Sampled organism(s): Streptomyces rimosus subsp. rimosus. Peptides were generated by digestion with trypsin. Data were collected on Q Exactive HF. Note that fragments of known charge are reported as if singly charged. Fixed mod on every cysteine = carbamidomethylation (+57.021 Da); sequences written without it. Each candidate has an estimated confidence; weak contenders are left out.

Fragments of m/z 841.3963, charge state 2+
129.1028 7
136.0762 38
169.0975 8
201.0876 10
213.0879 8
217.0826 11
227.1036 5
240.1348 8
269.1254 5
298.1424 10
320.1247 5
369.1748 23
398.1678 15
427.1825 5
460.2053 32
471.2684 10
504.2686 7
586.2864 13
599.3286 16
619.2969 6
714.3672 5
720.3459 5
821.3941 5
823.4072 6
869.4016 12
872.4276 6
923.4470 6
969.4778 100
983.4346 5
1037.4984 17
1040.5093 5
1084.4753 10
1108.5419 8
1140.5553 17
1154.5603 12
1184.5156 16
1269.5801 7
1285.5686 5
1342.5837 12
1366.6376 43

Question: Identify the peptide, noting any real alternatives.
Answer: TDVPDGGAPGTDGAPAGAR
ID confidence: 0.99

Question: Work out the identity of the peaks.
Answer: 471.27: y5 | 599.33: y7 +GA | 872.43: y10 +GTD | 969.48: y11 +P | 1040.51: y12 +A | 1154.56: y14 +GG | 1269.58: y15 +D | 1366.64: y16 +P | 217.08: b2 +TD | 298.14: b3-H2O | 169.10: internal-AP | 213.09: internal-PD | 240.13: internal-APA | 398.17: internal-PDGGA | 427.18: internal-DVPD